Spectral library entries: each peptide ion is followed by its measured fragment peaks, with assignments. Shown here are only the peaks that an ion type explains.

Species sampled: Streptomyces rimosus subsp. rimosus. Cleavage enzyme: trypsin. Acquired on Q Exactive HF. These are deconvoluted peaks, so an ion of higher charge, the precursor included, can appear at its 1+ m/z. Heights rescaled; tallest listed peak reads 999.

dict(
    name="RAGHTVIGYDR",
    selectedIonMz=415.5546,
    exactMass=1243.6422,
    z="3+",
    data=[(86.097, 438, "immonium L/I"), (110.072, 278, "immonium H"), (112.088, 114, "immonium R-NH3"), (136.076, 95, "immonium Y"), (158.093, 117, "y1-NH3"), (173.129, 158, "int(TV-CO)"), (175.120, 702, "y1"), (201.124, 55, "int(TV)"), (211.617, 313, "b4^2+"), (273.121, 100, "y2-NH3"), (285.168, 103, "b3"), (394.232, 116, "a4"), (422.228, 461, "b4"), (493.208, 69, "y4-NH3"), (505.265, 696, "b5-H2O"), (510.233, 744, "y4"), (523.275, 652, "b5"), (594.350, 156, "a6"), (604.334, 186, "b6-H2O"), (606.291, 59, "y5-NH3"), (622.344, 103, "b6"), (623.317, 999, "y5"), (722.385, 193, "y6"), (823.434, 52, "y7")]
)
Match probability: 0.99

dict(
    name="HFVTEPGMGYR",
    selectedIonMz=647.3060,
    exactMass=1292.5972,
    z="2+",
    data=[(102.055, 51, "immonium E"), (110.072, 999, "immonium H"), (120.081, 83, "immonium F"), (136.076, 94, "immonium Y"), (158.093, 42, "y1-NH3"), (175.120, 257, "y1"), (257.141, 415, "a2"), (285.136, 482, "b2"), (366.194, 171, "b3-H2O"), (680.315, 376, "y6"), (910.409, 256, "y8"), (1009.481, 598, "y9"), (1156.551, 386, "y10")]
)
Match probability: 0.99